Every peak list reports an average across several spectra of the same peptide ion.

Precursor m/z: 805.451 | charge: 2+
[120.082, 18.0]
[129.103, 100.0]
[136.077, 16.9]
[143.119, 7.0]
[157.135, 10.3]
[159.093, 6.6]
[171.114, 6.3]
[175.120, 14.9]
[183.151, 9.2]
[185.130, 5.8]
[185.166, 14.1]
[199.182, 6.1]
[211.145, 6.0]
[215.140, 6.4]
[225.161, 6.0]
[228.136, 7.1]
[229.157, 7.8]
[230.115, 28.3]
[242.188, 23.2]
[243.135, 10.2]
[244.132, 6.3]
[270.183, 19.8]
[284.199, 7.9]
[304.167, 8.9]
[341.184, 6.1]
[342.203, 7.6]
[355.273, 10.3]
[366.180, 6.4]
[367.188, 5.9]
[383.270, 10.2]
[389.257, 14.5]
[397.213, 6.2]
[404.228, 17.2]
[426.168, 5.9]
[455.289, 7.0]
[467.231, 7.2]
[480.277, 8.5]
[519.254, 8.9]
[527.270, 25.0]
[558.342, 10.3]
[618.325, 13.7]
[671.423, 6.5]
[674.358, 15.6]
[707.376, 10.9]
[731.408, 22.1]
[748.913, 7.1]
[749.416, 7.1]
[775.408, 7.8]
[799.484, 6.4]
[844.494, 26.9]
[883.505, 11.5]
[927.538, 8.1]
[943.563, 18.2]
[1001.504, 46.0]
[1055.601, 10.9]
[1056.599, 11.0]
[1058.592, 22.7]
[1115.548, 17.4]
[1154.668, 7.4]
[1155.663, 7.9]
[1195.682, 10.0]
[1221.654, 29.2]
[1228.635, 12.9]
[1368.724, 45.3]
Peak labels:
imm(F): 120.082
imm(Y): 136.077
y1: 175.120
b2-NH3: 225.161
int(TAG): 230.115
b2: 242.188
b3: 389.257
y4: 404.228
int(FYD): 426.168
y5: 519.254
y6: 618.325
y7: 731.408
y13++: 748.913
y13++ 13C: 749.416
y8: 844.494
y9: 943.563
y10: 1058.592
y11: 1221.654
y12: 1368.724
ID: LKFYDVLLVDTAGR
Confidence in the match: 0.99
Elemental formula: C75H120N18O21; Matched intensity: 39%; Residues whose order the peaks leave open: T11-G13

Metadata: Species sampled: Escherichia coli. Precursors were fragmented using HCD.